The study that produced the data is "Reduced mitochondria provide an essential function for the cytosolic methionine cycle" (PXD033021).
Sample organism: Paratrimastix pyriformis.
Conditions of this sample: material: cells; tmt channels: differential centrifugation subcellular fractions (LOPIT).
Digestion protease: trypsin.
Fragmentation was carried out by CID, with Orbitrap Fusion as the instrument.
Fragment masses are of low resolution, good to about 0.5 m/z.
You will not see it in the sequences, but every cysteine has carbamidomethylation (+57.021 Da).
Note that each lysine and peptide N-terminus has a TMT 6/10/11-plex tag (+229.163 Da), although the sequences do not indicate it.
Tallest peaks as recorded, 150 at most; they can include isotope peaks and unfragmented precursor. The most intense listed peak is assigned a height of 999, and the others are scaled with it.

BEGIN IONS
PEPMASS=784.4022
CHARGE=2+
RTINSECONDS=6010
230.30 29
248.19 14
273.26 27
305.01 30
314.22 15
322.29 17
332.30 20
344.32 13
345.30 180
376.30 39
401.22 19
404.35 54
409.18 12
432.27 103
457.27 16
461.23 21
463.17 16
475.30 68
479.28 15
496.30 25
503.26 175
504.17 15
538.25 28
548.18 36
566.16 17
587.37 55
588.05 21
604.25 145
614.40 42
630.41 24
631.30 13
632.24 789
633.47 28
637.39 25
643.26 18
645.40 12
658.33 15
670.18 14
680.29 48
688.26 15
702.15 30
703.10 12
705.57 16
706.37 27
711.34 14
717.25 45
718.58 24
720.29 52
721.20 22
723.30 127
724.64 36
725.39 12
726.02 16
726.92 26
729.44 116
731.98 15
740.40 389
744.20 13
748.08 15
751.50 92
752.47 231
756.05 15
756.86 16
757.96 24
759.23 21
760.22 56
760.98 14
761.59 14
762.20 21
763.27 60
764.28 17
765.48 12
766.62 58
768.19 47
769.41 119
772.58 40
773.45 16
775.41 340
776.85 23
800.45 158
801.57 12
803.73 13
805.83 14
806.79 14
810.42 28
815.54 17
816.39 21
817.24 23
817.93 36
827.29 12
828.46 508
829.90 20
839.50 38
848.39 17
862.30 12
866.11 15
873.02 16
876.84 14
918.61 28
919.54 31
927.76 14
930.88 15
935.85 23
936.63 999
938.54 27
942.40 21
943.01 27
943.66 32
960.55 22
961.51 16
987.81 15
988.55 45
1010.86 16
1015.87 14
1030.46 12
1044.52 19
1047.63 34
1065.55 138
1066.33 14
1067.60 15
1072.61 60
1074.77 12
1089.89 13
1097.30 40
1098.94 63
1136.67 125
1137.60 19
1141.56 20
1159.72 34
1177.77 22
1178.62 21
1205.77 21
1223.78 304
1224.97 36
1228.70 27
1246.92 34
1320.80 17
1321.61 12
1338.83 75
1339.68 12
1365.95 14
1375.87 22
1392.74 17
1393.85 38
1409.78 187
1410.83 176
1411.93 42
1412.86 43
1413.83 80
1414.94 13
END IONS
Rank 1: DSAEPVPFSSFR [near certain]
Modifications: only the fixed ones | Molecular formula: C68[13C]4H107N16[15N]O22 | Monoisotopic mass: 1566.7881 Da | Precursor error: +1.1 ppm | Intensity explained: 58% | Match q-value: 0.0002 | Protein: CBM20 domain-containing protein (PAPYR_3249, A0ABQ8URA9) | Position in protein: 181-192 | Organism: Paratrimastix pyriformis | Neutral mass: 1566.790 Da
Peak labels: 345.30 (b1), 404.35 (a2), 432.27 (b2), 475.30 (a3), 496.30 (y4), 503.26 (b3), 504.17 (b3 iso1), 614.40 (b4-18), 632.24 (b4), 723.30 (y6-17), 729.44 (b5), 740.40 (y6), 775.41 (precursor-18^2), 800.45 (a6), 810.42 (b6-18), 828.46 (b6), 839.50 (y7), 918.61 (y8-18), 919.54 (y8-17), 936.63 (y8), 1047.63 (y9-18), 1065.55 (y9), 1072.61 (b8), 1136.67 (y10), 1137.60 (y10 iso1), 1141.56 (b9-18), 1159.72 (b9), 1223.78 (y11), 1224.97 (y11 iso1), 1228.70 (b10-18), 1393.85 (b11)